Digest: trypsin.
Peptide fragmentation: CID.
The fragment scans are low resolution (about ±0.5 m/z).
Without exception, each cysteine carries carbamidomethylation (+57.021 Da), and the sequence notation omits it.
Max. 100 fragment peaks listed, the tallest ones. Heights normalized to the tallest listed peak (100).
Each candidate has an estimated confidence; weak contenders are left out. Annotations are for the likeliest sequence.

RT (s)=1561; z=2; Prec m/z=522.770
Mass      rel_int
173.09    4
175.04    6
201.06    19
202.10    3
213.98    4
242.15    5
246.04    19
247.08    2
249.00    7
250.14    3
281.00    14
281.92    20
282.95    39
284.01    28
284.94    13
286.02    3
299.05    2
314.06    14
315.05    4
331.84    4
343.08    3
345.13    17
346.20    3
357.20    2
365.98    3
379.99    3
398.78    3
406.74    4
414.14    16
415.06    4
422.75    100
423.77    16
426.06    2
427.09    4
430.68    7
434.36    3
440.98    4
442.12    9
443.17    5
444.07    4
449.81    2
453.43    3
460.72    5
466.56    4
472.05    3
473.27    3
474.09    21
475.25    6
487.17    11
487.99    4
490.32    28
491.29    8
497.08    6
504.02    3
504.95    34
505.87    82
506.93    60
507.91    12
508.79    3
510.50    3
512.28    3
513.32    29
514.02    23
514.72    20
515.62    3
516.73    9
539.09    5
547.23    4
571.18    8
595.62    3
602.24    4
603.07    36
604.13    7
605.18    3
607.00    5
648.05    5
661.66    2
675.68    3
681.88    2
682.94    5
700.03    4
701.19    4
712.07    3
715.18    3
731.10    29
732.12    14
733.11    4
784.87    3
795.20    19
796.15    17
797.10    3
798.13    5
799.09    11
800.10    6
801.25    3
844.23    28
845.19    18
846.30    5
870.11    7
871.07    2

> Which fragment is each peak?
ion	m/z
y1+ +R	175.04
y2+ +A	246.04
y3+ +V	345.13
y4+ +E	474.09
y5+ +E	603.07
y6+ +Q	731.10
y7+ +L	844.23
y7++	422.75
y8++ +E	487.17
b2+ +AE	201.06
b3+ +L	314.06
b4+ +Q	442.12
b5+ +E	571.18
b7+ +EV	799.09
y4+ iso1	475.25
y5+ iso1	604.13
y6+ iso1	732.12
b7+ iso1	800.10
y7+ iso1	845.19

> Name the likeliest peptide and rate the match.
AELQEEVAR [almost certain]